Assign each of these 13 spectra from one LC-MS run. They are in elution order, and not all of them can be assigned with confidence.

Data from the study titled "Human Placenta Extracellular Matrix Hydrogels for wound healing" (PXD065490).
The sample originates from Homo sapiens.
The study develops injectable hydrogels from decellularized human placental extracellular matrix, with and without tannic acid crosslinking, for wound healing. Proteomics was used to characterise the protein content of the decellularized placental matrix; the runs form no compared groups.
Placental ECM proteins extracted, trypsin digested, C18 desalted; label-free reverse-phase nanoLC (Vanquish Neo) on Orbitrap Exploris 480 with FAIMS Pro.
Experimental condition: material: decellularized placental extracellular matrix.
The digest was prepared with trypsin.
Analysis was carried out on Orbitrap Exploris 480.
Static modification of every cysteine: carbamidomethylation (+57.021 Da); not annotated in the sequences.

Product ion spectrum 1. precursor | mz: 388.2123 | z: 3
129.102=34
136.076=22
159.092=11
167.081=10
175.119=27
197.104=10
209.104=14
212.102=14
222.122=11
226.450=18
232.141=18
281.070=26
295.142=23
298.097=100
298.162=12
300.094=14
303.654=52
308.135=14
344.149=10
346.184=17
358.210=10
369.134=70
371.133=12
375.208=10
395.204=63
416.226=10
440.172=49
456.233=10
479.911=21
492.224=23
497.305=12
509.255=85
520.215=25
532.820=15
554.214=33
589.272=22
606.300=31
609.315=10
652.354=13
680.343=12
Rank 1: no confident match

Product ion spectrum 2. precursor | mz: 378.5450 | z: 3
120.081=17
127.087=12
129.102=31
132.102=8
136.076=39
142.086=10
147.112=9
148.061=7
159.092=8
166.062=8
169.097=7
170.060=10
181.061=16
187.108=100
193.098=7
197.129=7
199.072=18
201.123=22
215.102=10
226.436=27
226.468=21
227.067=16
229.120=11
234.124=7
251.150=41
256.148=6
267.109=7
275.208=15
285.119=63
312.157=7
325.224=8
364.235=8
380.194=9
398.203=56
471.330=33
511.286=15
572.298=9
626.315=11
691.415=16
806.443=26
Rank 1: DVIDGYPVKK - 0.99
Backbone bonds with an ion: 6 of 9 | Termini: one end was not made by the enzyme
Marked peaks:
  147.112 y1
  275.208 y2
  471.330 y4
  691.415 y6
  806.443 y7
  215.102 b2
  129.102 y1-H2O
  187.108 a2
  325.224 internal PVK
  136.076 immonium Y

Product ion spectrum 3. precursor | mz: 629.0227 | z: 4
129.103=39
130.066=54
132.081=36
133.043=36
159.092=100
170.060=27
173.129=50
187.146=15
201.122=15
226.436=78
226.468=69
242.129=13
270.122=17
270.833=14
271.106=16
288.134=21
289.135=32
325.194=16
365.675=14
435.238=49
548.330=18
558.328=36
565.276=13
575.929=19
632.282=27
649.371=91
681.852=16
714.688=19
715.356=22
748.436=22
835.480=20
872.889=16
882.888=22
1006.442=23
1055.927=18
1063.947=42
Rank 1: WTVDSCTECHCQNSVTICKK - 0.90
Backbone bonds with an ion: 9 of 19 | Termini: one end was not made by the enzyme
Marked peaks:
  435.238 y3
  548.330 y4
  649.371 y5
  325.194 y5++
  748.436 y6
  835.480 y7
  882.888 y14++
  1006.442 y16++
  1063.947 y17++
  288.134 b2
  129.103 y1-H2O
  270.122 b2-H2O
  133.043 immonium C(cam)
  159.092 immonium W

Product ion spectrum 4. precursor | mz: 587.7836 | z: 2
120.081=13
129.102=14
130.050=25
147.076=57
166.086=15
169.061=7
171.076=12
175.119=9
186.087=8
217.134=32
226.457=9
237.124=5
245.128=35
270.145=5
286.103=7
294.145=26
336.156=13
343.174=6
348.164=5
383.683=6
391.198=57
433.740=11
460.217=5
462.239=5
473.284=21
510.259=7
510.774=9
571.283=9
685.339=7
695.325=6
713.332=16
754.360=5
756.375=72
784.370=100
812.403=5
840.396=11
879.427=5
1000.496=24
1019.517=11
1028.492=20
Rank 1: SRGPGGNSAPFQ - 0.85
Backbone bonds with an ion: 4 of 11 | Termini: one end was not made by the enzyme
Marked peaks:
  147.076 y1
  294.145 y2
  391.198 y3
  462.239 y4
  713.332 b8
  784.370 b9
  1028.492 b11
  130.050 y1-NH3
  695.325 b8-H2O
  348.164 b8-H2O++
  383.683 b9-H2O++
  685.339 a8
  756.375 a9
  1000.496 a11
  217.134 internal PF-CO
  245.128 internal PF
  120.081 immonium F

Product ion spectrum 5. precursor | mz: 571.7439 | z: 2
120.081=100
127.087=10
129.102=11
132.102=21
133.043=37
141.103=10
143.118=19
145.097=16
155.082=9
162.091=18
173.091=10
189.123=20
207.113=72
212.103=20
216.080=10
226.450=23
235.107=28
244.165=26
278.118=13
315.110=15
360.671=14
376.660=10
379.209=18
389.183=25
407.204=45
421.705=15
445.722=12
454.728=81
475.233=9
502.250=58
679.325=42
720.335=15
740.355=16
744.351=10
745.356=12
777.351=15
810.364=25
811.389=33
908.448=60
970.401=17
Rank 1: ATCMGFCAPK - 0.99
Backbone bonds with an ion: 5 of 9 | Termini: one end was not made by the enzyme
Marked peaks:
  244.165 y2
  475.233 y4
  679.325 y6
  810.364 y7
  970.401 y8
  173.091 b2
  129.102 y1-H2O
  155.082 b2-H2O
  315.110 b3-H2O
  145.097 a2
  120.081 immonium F
  133.043 immonium C(cam)

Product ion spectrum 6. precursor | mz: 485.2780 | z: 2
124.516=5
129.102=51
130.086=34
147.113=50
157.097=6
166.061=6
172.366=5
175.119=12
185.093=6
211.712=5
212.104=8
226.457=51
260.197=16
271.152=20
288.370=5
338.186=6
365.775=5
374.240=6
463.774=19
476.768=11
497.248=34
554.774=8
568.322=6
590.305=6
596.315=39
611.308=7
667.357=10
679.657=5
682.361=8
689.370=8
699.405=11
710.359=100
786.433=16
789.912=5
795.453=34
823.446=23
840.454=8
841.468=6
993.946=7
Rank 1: [+43.0058]-ARPEVNLK - 0.85
Backbone bonds with an ion: 5 of 7
Marked peaks:
  147.113 y1
  260.197 y2
  374.240 y3
  699.405 y6
  271.152 b2
  497.248 b4
  596.315 b5
  710.359 b6
  823.446 b7
  129.102 y1-H2O
  130.086 y1-NH3
  568.322 a5
  682.361 a6
  795.453 a7
  476.768 parent-NH3++

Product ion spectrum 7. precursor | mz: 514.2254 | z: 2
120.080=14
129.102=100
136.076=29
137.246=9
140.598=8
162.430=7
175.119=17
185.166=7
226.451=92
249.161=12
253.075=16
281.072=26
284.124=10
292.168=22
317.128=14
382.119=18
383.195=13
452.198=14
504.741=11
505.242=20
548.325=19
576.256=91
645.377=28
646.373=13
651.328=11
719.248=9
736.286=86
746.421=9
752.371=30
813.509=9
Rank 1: YKCPSGCR - 0.55
Marked peaks:
  175.119 y1
  576.256 y5
  736.286 y6
  292.168 b2
  452.198 b3
  136.076 immonium Y

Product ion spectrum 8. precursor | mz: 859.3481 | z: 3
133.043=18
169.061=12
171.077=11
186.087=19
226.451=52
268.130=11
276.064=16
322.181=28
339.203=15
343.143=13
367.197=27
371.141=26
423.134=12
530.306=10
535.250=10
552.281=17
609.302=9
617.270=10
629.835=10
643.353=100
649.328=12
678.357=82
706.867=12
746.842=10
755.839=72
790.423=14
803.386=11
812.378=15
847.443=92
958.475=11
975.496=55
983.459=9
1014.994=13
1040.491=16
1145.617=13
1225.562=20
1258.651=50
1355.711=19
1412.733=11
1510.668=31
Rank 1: CN[-17.0265]LCDCFLPGTDATTCDSETKK - 0.40
Marked peaks:
  535.250 y9++
  1510.668 y14
  755.839 y14++
  812.378 y15++
  371.141 b3
  746.842 y14-H2O++
  803.386 y15-H2O++
  133.043 a1
  343.143 a3
  423.134 internal DCF

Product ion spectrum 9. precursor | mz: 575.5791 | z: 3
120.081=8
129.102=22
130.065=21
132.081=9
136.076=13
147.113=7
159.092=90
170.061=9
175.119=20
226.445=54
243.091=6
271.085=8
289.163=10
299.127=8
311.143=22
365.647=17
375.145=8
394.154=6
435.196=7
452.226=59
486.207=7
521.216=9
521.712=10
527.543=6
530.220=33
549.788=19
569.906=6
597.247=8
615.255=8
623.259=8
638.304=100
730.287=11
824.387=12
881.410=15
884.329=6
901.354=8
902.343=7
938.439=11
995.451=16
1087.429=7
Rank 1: QCS[-18.0106]KEDGGGWWYNR - 0.55; or QCSKE[-18.0106]DGGGWWYNR - 0.25
The fragments leave the site open.
Marked peaks (best match):
  175.119 y1
  289.163 y2
  452.226 y3
  638.304 y4
  824.387 y5
  881.410 y6
  938.439 y7
  995.451 y8
  486.207 b4
  615.255 b5
  730.287 b6
  365.647 b6++
  394.154 b7++
  901.354 b9
  1087.429 b10
  435.196 y3-NH3
  311.143 y4-NH3++
  271.085 b2-H2O
  597.247 b5-H2O
  299.127 b5-H2O++
  884.329 b9-NH3
  569.906 parent-NH3+++
  136.076 immonium Y
  159.092 immonium W

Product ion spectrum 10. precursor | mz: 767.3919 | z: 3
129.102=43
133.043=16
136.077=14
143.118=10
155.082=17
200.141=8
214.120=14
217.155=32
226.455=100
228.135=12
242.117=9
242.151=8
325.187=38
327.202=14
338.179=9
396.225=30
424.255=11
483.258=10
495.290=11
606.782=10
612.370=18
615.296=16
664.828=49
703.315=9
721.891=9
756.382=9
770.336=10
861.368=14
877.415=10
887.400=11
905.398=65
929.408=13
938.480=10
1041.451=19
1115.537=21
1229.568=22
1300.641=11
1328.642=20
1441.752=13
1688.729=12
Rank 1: SDTQRDTTPLNVLCSPGIQVV - 0.90
Backbone bonds with an ion: 7 of 20 | Termini: one end was not made by the enzyme
Marked peaks:
  217.155 y2
  612.370 y6
  905.398 b8
  1115.537 b10
  1229.568 b11
  615.296 b11++
  1328.642 b12
  664.828 b12++
  1441.752 b13
  327.202 y3-H2O
  887.400 b8-H2O
  606.782 b11-NH3++
  242.117 internal SPG
  325.187 internal PLN
  396.225 internal PGIQ
  424.255 internal PLNV
  133.043 immonium C(cam)

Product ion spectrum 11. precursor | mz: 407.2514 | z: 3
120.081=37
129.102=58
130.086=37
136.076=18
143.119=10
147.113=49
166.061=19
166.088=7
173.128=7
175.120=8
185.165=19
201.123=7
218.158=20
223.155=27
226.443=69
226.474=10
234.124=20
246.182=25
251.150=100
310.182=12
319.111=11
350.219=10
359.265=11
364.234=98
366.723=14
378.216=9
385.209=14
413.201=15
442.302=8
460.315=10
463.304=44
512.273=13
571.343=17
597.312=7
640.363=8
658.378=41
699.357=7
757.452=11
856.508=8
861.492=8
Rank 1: LHIVVS[-18.0106]ETLVK - 0.35; or LHIVVSET[-18.0106]LVK - 0.30; or LHIVVSE[-18.0106]TLVK - 0.25
The fragments leave the site open.
Marked peaks (best match):
  147.113 y1
  246.182 y2
  359.265 y3
  460.315 y4
  658.378 y6
  757.452 y7
  856.508 y8
  251.150 b2
  364.234 b3
  463.304 b4
  861.492 b8
  129.102 y1-H2O
  130.086 y1-NH3
  442.302 y4-H2O
  571.343 y5-H2O
  640.363 y6-H2O
  223.155 a2
  350.219 internal HIV
  413.201 internal S[-18.0106]ETL

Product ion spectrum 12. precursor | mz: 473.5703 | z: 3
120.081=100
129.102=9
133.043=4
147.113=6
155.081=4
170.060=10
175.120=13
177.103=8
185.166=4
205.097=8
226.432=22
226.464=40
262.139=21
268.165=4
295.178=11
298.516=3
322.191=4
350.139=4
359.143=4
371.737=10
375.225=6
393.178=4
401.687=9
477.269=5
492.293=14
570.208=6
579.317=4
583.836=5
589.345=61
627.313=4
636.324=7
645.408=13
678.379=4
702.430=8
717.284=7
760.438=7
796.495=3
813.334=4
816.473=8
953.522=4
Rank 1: FGTCHNLPGLFR - 0.99
Backbone bonds with an ion: 9 of 11 | Termini: one end was not made by the enzyme
Marked peaks:
  175.120 y1
  322.191 y2
  492.293 y4
  589.345 y5
  295.178 y5++
  702.430 y6
  816.473 y7
  953.522 y8
  477.269 y8++
  636.324 y11++
  205.097 b2
  717.284 b6
  359.143 b6++
  627.313 y11-H2O++
  350.139 b6-H2O++
  813.334 b7-NH3
  177.103 a2
  155.081 internal PG
  268.165 internal LPG
  120.081 immonium F
  133.043 immonium C(cam)

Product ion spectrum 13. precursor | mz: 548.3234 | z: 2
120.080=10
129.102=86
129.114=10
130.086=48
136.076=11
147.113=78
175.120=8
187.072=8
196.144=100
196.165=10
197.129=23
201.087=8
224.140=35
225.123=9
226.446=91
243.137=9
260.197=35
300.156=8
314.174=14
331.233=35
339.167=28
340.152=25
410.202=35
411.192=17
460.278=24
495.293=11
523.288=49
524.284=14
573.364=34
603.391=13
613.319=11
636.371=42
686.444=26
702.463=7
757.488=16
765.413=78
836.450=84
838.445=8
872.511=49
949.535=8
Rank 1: QLD[-18.0106]ALLEALK - 0.40
Marked peaks:
  147.113 y1
  260.197 y2
  331.233 y3
  460.278 y4
  573.364 y5
  686.444 y6
  757.488 y7
  339.167 b3
  410.202 b4
  523.288 b5
  636.371 b6
  765.413 b7
  836.450 b8
  949.535 b9
  129.102 y1-H2O
  130.086 y1-NH3
  224.140 b2-H2O
  225.123 b2-NH3
  495.293 a5
  201.087 internal EA